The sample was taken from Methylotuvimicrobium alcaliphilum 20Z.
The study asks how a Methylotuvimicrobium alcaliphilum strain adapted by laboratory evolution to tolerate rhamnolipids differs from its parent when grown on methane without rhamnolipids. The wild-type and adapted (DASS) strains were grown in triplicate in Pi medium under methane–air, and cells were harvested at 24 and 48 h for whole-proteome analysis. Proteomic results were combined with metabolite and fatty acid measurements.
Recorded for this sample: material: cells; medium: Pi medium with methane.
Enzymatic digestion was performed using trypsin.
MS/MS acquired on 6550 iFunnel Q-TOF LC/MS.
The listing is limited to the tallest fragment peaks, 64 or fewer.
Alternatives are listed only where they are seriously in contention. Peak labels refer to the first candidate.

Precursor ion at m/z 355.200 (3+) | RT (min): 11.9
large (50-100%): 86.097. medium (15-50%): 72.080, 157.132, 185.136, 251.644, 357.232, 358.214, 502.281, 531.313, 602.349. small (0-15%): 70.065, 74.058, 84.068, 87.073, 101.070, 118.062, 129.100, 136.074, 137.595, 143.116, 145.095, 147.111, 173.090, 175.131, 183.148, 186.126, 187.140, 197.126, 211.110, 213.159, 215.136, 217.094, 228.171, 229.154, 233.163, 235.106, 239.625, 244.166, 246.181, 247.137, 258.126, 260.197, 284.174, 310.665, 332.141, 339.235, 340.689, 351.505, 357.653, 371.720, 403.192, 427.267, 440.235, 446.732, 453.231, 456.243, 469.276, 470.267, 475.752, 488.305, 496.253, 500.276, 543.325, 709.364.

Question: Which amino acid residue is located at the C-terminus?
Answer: Lysine (K).

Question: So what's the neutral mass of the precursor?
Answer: Subtract 1.00728 from the m/z and multiply the result by 3: 1062.578 Da.

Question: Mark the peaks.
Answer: 147.111 y1, 284.174 y2, 496.253 y4, 709.364 y6, 440.235 y8^2, 475.752 y9^2, 469.276 b5, 239.625 y4-18^2, 157.132 a2, 70.065 P immonium, 72.080 V immonium, 86.097 L/I immonium

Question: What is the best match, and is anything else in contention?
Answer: IAGINVPDHK (near certain, 99%)

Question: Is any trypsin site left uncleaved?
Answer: Missed sites: 0.

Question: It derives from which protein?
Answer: Small ribosomal subunit protein uS13 (rpsM, G4STJ7), residues 4 to 13.

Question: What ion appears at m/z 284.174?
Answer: It is y2 at m/z 284.174: the last 2 residues (HK), charge 1+.

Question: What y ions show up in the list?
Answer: y1, y2, y4, y6, y8 and y9.